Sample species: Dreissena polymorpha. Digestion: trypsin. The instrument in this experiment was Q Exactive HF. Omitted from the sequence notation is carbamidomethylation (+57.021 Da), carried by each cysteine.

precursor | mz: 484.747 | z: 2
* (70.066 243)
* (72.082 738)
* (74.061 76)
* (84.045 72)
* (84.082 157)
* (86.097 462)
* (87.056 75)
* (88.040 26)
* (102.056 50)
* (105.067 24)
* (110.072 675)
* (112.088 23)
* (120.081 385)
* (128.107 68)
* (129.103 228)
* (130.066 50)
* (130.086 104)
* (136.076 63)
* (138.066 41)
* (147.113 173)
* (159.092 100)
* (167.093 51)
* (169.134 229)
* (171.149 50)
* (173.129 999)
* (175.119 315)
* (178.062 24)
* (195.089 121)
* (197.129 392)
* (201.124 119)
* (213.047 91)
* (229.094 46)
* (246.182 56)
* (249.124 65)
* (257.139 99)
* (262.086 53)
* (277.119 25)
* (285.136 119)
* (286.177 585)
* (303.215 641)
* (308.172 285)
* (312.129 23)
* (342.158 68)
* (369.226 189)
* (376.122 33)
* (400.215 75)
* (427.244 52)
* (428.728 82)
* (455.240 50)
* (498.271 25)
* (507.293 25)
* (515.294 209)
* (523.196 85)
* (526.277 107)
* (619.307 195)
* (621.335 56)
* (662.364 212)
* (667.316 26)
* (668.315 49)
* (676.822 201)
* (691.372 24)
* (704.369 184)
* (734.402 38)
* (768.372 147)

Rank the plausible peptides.
  SIM[Oxidation]NNFVK [firm, 99%]

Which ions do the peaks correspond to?
72.082 is imm. V; 84.082 is imm. K-NH3; 86.097 is imm. L/I; 87.056 is imm. N; 120.081 is imm. F; 129.103 is y1-H2O; 130.086 is y1-NH3; 147.113 is y1; 173.129 is a2; 201.124 is b2; 246.182 is y2; 507.293 is y4; 523.196 is internal M[Oxidation]NNF; 621.335 is y5; 704.369 is y6-CH4SO; 768.372 is y6

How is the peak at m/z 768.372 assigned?
Ion: y6. m/z: 768.372. Corresponds to the last 6 residues (MNNFVK), charge 1+.

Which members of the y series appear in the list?
y1, y2, y4, y5 and y6.

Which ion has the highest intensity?
m/z 173.129 is identified as a2, representing the first 2 residues (SI), charge 1+, minus CO.

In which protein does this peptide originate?
Uncharacterized protein (DPMN_128618, A0A9D4H3H2), residues 66 to 73.